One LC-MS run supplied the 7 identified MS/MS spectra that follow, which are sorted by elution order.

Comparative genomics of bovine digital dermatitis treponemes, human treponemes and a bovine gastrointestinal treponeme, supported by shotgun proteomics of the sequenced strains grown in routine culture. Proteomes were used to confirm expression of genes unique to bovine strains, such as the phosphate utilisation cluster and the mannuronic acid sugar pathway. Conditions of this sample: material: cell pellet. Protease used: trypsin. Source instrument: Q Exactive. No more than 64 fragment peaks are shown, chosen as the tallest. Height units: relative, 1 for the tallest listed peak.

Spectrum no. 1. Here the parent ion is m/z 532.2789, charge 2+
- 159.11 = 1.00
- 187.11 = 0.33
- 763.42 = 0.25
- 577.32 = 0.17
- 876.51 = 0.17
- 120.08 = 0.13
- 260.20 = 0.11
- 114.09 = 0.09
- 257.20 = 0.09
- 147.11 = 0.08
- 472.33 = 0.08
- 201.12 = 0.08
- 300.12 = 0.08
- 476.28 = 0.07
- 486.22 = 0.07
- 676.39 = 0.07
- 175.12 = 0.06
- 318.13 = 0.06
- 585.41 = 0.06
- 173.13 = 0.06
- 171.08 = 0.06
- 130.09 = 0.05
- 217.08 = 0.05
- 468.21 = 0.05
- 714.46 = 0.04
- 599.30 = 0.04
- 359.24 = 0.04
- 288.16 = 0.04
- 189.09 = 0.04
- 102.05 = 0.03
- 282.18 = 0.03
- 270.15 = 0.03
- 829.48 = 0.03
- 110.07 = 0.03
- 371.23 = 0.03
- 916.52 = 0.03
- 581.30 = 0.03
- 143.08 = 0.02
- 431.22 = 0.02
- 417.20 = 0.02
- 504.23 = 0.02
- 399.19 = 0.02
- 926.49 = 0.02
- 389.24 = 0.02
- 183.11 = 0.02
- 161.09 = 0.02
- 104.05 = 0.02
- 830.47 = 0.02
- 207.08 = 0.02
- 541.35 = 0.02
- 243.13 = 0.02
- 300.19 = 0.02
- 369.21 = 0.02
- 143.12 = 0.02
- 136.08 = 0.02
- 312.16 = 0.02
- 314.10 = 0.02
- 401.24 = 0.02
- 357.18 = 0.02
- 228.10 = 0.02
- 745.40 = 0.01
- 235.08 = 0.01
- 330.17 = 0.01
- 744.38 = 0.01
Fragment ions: imm(E) (102.05) | imm(M) (104.05) | b2-CH4SO+ (171.08) | y1+ (175.12) | a2+ (207.08) | b2+ (235.08) | y3+ (359.24) | y4+ (472.33) | y5+ (585.41) | y6+ (714.46) | y7+ (829.48) | y8+ (916.52)
Proposed peptides:
#1 M[+15.9949]SDEIIALR - 90%
Another precursor seems to contribute: SVLSVTSEIK (2+, m/z 531.81): y1+ (147.11) | b2+ (187.11) | y2+ (260.20) | b3+ (300.19) | y3+ (389.24) | y4+ (476.28) | y5+ (577.32) | y6+ (676.39) | y7+ (763.42) | y8+ (876.51)

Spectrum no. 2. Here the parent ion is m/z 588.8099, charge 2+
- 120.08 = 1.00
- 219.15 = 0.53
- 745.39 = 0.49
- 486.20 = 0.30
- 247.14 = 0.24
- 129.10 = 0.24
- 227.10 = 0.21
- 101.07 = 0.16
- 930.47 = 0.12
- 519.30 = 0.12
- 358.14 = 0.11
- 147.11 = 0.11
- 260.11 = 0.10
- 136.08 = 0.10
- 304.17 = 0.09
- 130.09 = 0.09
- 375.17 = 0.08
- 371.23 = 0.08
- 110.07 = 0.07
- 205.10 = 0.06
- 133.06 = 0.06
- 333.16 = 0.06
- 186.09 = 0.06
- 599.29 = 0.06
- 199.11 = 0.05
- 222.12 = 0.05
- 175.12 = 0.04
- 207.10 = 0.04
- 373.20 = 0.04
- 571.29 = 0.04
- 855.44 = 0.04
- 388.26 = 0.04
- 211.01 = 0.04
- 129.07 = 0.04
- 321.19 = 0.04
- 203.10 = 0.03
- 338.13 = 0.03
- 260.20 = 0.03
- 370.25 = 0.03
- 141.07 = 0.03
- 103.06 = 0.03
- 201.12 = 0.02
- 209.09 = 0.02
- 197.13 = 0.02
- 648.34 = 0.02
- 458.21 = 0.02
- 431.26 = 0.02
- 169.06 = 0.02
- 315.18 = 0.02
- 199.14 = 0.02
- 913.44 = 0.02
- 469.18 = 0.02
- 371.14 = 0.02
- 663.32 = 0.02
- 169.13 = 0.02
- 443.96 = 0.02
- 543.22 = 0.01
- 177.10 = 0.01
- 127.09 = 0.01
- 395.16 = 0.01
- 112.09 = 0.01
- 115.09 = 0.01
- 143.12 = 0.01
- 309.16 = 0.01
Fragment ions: imm(Q) (101.07) | imm(F) (120.08) | y1-H2O+ (129.10) | y1-NH3+ (130.09) | y1+ (147.11) | int FG-CO (177.10) | int GQ (186.09) | int PE-CO (199.11) | int FG (205.10) | int PE-H2O (209.09) | a2+ (219.15) | int PE (227.10) | b2+ (247.14) | int MQ (260.11) | y2+ (260.20) | b3+ (304.17) | int FGQ (333.16) | int PEM (358.14) | y3-H2O+ (370.25) | y3-NH3+ (371.23) | y6++ (373.20) | y3+ (388.26) | int QPEM (486.20) | y4+ (519.30) | int PEMQI (599.29) | y5+ (648.34) | y6+ (745.39) | y7-H2O+ (855.44) | y8-NH3+ (913.44) | y8+ (930.47)
Proposed peptides:
#1 VFGQPEMQIK - 99%

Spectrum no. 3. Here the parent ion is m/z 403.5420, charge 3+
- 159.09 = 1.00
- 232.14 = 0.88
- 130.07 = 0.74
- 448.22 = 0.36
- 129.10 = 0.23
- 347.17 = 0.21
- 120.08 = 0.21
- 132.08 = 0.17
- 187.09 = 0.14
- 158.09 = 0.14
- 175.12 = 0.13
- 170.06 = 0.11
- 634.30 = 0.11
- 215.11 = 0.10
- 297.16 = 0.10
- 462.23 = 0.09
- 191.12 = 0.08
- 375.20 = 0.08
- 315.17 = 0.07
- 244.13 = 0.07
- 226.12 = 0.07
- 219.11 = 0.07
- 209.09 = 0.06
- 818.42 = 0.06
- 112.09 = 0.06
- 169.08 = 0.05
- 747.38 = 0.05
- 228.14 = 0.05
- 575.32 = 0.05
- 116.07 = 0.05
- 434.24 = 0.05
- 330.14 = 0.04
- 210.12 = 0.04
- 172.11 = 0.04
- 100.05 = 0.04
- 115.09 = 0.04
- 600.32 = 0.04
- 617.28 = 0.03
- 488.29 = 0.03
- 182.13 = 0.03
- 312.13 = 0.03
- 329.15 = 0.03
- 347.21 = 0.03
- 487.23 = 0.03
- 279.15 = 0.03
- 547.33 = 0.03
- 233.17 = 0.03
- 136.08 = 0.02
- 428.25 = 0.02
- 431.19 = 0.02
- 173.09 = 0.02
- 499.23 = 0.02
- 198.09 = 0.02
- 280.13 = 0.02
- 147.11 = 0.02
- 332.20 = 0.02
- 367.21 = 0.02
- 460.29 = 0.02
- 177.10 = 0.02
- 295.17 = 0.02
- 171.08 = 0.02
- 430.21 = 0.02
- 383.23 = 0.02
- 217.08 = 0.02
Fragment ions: imm(R-NH3) (112.09) | imm(F) (120.08) | y1-NH3+ (158.09) | imm(W) (159.09) | y1+ (175.12) | int AF-CO (191.12) | y2-NH3+ (215.11) | int TD (217.08) | int AF (219.11) | b2-H2O+ (226.12) | y2+ (232.14) | b2+ (244.13) | b3-H2O+ (297.16) | b3+ (315.17) | y3-NH3+ (330.14) | int AFL (332.20) | y3+ (347.17) | int KAF (347.21) | y4-H2O+ (430.21) | y4-NH3+ (431.19) | a4+ (434.24) | y4+ (448.22) | int KAFL (460.29) | b4+ (462.23) | a5+ (547.33) | b5+ (575.32) | y5+ (634.30) | y6+ (747.38)
Proposed peptides:
#1 DKAFLWTDGR - 98%

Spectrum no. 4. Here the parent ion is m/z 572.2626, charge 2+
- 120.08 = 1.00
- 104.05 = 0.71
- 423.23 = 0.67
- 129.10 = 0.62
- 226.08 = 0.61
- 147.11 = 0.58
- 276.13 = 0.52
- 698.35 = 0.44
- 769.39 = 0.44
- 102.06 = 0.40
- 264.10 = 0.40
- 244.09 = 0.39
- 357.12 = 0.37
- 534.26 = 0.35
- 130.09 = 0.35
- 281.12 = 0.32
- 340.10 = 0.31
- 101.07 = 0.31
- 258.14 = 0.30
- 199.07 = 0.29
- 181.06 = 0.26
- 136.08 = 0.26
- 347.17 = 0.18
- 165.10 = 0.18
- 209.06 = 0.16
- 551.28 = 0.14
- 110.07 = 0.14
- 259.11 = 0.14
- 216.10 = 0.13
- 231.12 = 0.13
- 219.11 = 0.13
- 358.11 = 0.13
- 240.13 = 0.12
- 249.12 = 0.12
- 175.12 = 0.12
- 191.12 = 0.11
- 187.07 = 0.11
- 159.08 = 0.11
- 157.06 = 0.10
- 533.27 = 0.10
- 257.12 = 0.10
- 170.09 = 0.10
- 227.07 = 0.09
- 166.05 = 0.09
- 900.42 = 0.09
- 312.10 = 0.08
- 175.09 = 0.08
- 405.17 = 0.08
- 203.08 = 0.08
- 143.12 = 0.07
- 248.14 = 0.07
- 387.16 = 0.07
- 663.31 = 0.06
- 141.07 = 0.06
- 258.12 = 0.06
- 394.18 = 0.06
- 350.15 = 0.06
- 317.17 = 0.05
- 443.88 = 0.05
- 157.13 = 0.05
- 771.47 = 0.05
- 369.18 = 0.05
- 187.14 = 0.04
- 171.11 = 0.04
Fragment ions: imm(Q) (101.07) | a1+ (102.06) | imm(M) (104.05) | imm(F) (120.08) | y1-H2O+ (129.10) | y1-NH3+ (130.09) | y1+ (147.11) | int MA-CO (175.09) | int AF-CO (191.12) | int MA (203.08) | a2+ (216.10) | int AF (219.11) | b2-H2O+ (226.08) | b2-NH3+ (227.07) | b2+ (244.09) | int FQ-CO (248.14) | y2-H2O+ (258.14) | int FQ (276.13) | int AFQ (347.17) | int MAF (350.15) | b3-H2O+ (357.12) | b3-NH3+ (358.11) | int QFE-H2O (387.16) | int QFE (405.17) | y3+ (423.23) | y4-H2O+ (533.27) | y4-NH3+ (534.26) | y4+ (551.28) | y5+ (698.35) | y6+ (769.39) | y7+ (900.42)
Proposed peptides:
#1 ENMAFQFEK - 99%

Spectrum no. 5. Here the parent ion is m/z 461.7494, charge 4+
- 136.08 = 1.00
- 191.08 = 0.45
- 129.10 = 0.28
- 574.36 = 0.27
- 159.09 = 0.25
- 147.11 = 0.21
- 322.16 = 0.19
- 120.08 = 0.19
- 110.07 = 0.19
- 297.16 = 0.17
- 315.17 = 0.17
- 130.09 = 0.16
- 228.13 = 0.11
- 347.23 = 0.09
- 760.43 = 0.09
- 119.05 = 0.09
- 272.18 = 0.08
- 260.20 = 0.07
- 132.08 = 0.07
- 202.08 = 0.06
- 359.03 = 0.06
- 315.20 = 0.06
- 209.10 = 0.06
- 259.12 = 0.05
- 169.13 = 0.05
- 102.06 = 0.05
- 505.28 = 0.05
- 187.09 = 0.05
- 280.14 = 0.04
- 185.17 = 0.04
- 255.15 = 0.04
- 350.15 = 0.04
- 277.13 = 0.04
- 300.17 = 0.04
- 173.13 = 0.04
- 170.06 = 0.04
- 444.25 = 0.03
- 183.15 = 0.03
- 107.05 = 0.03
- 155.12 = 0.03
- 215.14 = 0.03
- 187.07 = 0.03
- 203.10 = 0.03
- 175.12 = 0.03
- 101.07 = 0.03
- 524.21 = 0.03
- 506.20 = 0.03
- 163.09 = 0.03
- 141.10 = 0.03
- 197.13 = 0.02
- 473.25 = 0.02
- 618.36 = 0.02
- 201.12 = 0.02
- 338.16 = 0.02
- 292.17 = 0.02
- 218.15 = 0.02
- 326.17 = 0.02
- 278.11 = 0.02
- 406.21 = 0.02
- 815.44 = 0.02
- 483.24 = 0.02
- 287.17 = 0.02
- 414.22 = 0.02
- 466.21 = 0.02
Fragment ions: imm(E) (102.06) | imm(H) (110.07) | imm(F) (120.08) | y1-H2O+ (129.10) | y1-NH3+ (130.09) | imm(Y) (136.08) | y1+ (147.11) | y2-NH3+ (201.12) | y2+ (218.15) | int AAH (280.14) | b2+ (292.17) | y3+ (315.20) | b3+ (406.21) | b4+ (505.28)
Proposed peptides:
#1 KYNVAVIEDAAHAFPAK - 90%

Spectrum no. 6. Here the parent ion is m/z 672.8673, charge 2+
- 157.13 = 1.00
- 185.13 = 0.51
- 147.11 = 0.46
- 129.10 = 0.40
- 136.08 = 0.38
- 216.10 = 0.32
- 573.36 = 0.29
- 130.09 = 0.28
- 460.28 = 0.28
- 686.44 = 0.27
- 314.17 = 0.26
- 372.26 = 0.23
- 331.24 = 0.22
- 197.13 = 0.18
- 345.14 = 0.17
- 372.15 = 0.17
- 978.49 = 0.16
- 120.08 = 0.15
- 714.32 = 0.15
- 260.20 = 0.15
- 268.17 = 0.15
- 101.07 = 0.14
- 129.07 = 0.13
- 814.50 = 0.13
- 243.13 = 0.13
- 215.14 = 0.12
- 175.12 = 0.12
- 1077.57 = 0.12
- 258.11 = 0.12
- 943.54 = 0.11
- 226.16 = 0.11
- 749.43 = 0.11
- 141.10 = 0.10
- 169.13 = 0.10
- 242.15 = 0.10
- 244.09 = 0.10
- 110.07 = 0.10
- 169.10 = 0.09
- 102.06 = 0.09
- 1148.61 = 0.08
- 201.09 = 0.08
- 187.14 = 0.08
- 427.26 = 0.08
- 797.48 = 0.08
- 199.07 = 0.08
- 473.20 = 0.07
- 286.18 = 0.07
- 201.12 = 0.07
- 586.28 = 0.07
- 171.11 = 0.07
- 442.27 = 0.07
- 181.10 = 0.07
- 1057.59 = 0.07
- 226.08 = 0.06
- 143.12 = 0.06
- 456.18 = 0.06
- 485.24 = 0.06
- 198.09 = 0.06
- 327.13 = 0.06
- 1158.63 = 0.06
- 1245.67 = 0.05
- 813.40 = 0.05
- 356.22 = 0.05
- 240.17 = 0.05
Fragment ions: imm(Q) (101.07) | imm(F) (120.08) | a2+ (169.13) | y1+ (175.12) | b2+ (197.13) | a3+ (240.17) | b3+ (268.17) | y6+ (749.43) | y8+ (978.49) | y9+ (1077.57) | y10+ (1148.61) | y11+ (1245.67)
Proposed peptides:
#1 VPAVNDFSLQVR - 90%

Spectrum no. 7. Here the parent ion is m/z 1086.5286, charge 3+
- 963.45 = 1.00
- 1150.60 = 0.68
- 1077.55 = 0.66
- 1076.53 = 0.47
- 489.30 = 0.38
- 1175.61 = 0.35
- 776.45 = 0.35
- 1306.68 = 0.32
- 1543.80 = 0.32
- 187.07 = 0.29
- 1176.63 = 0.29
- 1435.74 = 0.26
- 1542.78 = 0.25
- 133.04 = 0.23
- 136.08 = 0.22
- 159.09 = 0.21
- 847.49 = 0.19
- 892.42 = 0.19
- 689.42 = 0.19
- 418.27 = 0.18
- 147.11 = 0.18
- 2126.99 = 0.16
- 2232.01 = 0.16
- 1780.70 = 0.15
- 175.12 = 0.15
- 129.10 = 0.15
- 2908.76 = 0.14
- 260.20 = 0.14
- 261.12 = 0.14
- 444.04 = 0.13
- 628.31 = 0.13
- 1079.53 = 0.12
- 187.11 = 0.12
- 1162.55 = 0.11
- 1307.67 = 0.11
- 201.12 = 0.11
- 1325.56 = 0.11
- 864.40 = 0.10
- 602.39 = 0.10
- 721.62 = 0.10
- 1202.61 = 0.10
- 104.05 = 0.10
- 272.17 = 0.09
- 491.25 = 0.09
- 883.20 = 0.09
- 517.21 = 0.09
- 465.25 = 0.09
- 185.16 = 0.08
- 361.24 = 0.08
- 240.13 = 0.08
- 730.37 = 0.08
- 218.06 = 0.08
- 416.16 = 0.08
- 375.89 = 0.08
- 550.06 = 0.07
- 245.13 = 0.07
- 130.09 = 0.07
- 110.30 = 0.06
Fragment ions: imm(M) (104.05) | y1-H2O+ (129.10) | y1-NH3+ (130.09) | imm(C(cam)) (133.04) | imm(Y) (136.08) | y1+ (147.11) | a2+ (185.16) | int GE (187.07) | int VS (187.11) | y4-NH3++ (201.12) | int GC[+57.0215] (218.06) | int LM (245.13) | y2+ (260.20) | y3+ (361.24) | int DHY (416.16) | y4+ (418.27) | b4+ (465.25) | y5+ (489.30) | y6+ (602.39) | b5+ (628.31) | y7+ (689.42) | y8+ (776.45) | y9+ (847.49) | b7+ (892.42) | b8+ (963.45) | b9+ (1076.53) | y12+ (1150.60) | b10+ (1175.61) | y14+ (1306.68) | y15+ (1435.74)
Proposed peptides:
#1 IVDHYTYALVGEGC[+57.0215]LMEGVSSEASSLAGTLK - 99%